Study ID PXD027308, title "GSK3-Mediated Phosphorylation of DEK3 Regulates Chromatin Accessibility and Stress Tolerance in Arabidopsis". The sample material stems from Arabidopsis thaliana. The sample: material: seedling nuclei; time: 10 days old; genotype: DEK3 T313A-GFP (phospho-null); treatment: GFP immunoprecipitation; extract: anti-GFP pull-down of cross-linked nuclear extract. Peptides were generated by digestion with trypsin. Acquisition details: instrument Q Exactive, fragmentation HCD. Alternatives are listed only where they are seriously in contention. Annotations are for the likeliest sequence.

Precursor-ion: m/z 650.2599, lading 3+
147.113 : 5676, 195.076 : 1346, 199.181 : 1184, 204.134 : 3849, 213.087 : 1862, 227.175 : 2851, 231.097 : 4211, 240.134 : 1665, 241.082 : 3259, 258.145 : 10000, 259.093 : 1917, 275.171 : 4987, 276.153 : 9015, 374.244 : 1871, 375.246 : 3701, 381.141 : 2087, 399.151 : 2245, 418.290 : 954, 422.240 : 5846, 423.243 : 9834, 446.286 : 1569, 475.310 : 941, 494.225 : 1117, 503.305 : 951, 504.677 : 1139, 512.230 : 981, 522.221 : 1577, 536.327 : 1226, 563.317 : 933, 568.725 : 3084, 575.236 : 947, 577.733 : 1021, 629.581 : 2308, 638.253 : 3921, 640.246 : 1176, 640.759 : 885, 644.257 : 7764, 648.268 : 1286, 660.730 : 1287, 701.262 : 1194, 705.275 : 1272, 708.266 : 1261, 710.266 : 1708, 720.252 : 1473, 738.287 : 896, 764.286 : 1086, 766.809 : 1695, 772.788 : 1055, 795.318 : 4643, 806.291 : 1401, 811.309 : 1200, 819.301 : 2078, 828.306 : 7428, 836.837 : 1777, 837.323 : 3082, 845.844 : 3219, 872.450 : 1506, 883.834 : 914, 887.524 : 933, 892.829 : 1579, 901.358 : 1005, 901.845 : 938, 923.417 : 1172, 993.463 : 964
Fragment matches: y1 (147.113), a2 (231.097), b2-H2O (241.082), y2-H2O (258.145), b2 (259.093), y2 (276.153), b4-H2O (399.151), b5-H2O (512.230), y4 (522.221), b10-H2O^2 (568.725), y10-H2O^2 (575.236), b10^2 (577.733), prec-H2O^3 (644.257), y11^2 (660.730), y12-H2O^2 (701.262), b13-H2O^2 (705.275), y12^2 (710.266), y6 (738.287), b7-H2O (764.286), y13^2 (766.809), y7 (795.318), b15-H2O^2 (828.306), y15-H2O^2 (836.837), b15^2 (837.323), y15^2 (845.844), b16-H2O^2 (892.829), y16-H2O^2 (901.358), b16^2 (901.845), y8 (923.417)
Sequence: EEGTLVDEDKGTDMDEK with a calcium ion in place of two protons (+37.947 Da) (unlocalised) [90%]
Measured neutral mass: 1947.758 Da